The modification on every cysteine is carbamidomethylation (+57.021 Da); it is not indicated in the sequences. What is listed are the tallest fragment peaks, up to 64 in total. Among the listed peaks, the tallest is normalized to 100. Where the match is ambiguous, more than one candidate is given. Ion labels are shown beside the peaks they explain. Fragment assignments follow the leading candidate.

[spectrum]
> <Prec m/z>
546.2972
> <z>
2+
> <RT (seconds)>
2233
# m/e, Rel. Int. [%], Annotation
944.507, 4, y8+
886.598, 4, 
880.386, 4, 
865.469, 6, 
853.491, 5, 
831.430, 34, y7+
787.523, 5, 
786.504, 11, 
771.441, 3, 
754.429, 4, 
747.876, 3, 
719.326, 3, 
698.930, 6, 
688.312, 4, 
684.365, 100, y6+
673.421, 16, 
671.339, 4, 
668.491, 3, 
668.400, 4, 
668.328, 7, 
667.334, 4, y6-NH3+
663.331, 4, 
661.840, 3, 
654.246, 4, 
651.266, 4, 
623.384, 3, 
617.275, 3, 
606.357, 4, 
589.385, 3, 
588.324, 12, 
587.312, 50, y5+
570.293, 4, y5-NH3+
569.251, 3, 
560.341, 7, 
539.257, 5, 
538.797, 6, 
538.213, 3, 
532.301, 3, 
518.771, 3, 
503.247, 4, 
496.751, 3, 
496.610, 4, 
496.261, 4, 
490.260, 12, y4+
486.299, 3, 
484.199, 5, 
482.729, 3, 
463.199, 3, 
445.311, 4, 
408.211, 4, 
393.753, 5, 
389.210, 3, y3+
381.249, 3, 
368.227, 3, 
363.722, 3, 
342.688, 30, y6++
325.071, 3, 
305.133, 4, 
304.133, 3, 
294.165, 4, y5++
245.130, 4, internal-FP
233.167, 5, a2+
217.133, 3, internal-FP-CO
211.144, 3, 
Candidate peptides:
#1 FLFPPTVDR (near certain, 99%)
Modified residues: none
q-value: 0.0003
Stretches of unproven order: V7-R9

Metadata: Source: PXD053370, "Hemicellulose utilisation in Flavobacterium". Species: Flavobacterium sp. F52. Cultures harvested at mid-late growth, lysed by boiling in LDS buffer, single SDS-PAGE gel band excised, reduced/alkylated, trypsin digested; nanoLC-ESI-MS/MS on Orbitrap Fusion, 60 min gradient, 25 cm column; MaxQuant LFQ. Recorded for this sample: strain: DSM2064 (UW101); material: whole cells; medium: minimal A medium with xyloglucan. The protease used was trypsin. Instrument = Orbitrap Fusion.